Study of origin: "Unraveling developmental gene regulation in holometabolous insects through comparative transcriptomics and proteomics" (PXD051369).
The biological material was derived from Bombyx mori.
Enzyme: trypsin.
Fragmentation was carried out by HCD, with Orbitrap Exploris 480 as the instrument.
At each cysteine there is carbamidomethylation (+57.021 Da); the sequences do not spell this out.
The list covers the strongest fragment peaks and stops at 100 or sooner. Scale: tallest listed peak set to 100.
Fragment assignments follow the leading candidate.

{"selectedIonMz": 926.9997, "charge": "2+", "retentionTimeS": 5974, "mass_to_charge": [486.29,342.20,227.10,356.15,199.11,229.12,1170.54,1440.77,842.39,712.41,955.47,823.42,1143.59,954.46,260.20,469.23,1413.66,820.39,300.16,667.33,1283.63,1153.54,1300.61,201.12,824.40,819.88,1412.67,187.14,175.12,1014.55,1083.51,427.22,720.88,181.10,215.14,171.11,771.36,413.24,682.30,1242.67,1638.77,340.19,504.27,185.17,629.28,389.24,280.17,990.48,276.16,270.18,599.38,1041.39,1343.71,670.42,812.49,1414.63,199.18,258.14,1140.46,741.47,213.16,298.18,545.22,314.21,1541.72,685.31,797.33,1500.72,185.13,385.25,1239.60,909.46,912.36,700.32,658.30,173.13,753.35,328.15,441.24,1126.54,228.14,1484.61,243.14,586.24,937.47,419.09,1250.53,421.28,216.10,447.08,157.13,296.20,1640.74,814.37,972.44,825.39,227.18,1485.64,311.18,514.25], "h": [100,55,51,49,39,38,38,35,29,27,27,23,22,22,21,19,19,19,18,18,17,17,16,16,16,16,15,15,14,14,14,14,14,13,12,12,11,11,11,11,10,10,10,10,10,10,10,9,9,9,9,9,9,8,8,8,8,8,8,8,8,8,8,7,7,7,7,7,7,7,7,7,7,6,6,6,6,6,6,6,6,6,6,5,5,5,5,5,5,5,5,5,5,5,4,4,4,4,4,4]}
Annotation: 260.20 y2, 389.24 y3, 486.29 y4, 599.38 y5, 670.42 y6, 812.49 y8, 1014.55 y10, 1143.59 y11, 1242.67 y12, 1343.71 y13, 1440.77 y14, 720.88 y14++, 229.12 b2, 342.20 b3, 413.24 b4, 201.12 a2, 314.21 a3, 385.25 a4, 280.17 int. PTV-H2O, 298.18 int. PTV, 300.16 int. DLA, 340.19 int. IPE, 427.22 int. PTVE, 514.25 int. PTVES, 629.28 int. PTVESD
ID: IDLAPTVESDAAAIPEIK
Estimated confidence: 99%
Formula: C82H137N19O29 | Calculated monoisotopic mass: 1851.9830 Da | Explained intensity: 34% | From protein: Uncharacterized protein (778506, A0A8R2GCP9) | Location: 188-205 | Measured neutral mass: 1851.985 Da | Order not fixed by the main ion series: I1-D2, S9-D10, I17-K18
Another precursor seems to contribute: LTPEELSEMGVYDIEK [z=2] - 215.14 b2, 276.16 y2, 441.24 b4, 504.27 y4, 667.33 y5, 823.42 y7, 954.46 y8, 1083.51 y9, 1170.54 y10, 1283.63 y11, 1412.67 y12, 1541.72 y13, 1638.77 y14